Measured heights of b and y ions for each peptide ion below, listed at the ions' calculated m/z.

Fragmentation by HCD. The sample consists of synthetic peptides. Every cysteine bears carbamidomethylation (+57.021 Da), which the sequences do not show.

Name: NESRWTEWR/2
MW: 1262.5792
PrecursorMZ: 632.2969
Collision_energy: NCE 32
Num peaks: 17
175.119 29 y1
244.093 11 b2
331.125 1 b3
361.198 100 y2
389.188 1 y5++
452.201 1 b7++
467.238 1 y6++
487.226 10 b4
490.241 5 y3
510.754 74 y7++
575.275 2 y8++
591.289 11 y4
673.305 2 b5
774.353 5 b6
777.368 18 y5
903.396 59 b7
1089.475 8 b8

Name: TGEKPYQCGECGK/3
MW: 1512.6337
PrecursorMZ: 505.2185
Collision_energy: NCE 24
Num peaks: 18
159.076 23 b2
288.119 6 b3
355.633 12 y6++
364.165 11 y3
402.698 30 b7++
419.663 8 y7++
482.713 9 b8++
493.208 6 y4
549.721 16 y9++
550.229 54 y5
613.768 29 y10++
676.330 17 b6
678.290 48 y11++
706.800 100 y12++
710.260 68 y6
804.389 15 b7
838.318 14 y7
1098.434 9 y9

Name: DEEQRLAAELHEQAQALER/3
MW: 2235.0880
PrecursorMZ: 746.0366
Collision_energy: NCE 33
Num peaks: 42
175.119 26 y1
245.077 8 b2
304.162 6 y2
329.643 1 b5++
374.119 3 b3
417.246 6 y3
421.704 3 b7++
457.222 5 b8++
488.283 15 y4
502.178 1 b4
521.744 8 b9++
541.273 55 y9++
578.286 1 b10++
597.815 26 y10++
616.341 26 y5
646.815 31 b11++
658.279 5 b5
662.336 2 y11++
687.378 46 y6
697.855 9 y12++
711.336 33 b12++
733.373 5 y13++
771.363 5 b6
775.366 23 b13++
789.915 6 y14++
810.884 11 b14++
815.437 73 y7
842.400 8 b7
874.914 9 b15++
910.432 11 b16++
913.437 16 b8
931.995 1 y16++
944.480 100 y8
966.974 3 b17++
996.516 3 y17++
1031.495 4 b18++
1042.480 82 b9
1081.538 24 y9
1155.564 71 b10
1194.623 3 y10
1292.623 4 b11
1421.666 2 b12

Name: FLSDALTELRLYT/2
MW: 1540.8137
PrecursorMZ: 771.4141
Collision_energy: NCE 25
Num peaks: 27
120.066 3 y1
261.160 57 b2
283.129 18 y2
348.192 13 b3
396.213 2 y3
463.219 12 b4
534.256 26 b5
552.314 23 y4
573.811 23 b10++
630.353 16 b11++
641.338 1 y11++
647.340 13 b6
665.398 27 y5
697.880 12 y12++
711.885 5 b12++
748.388 4 b7
794.441 29 y6
877.430 6 b8
895.488 100 y7
1008.572 53 y8
1079.609 25 y9
1146.615 13 b10
1194.636 24 y10
1259.699 24 b11
1281.668 95 y11
1394.753 5 y12
1422.763 3 b12

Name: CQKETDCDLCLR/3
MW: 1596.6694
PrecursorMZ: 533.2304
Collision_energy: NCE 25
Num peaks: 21
175.119 34 y1
281.163 9 y4++
288.203 22 y2
289.096 18 b2
324.145 6 b5++
381.658 45 b6++
418.691 35 y6++
448.234 100 y3
461.673 16 b7++
519.187 56 b8++
546.234 8 b4
561.318 65 y4
575.729 15 b9++
647.282 6 b5
655.297 43 y10++
676.345 79 y5
719.327 11 y11++
762.309 24 b6
836.375 30 y6
951.402 7 y7
1037.366 10 b8

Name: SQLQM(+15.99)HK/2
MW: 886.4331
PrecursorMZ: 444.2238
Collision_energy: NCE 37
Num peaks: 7
147.113 36 y1
216.098 100 b2
284.172 65 y2
329.182 11 b3
431.207 33 y3
559.266 6 y4
672.350 29 y5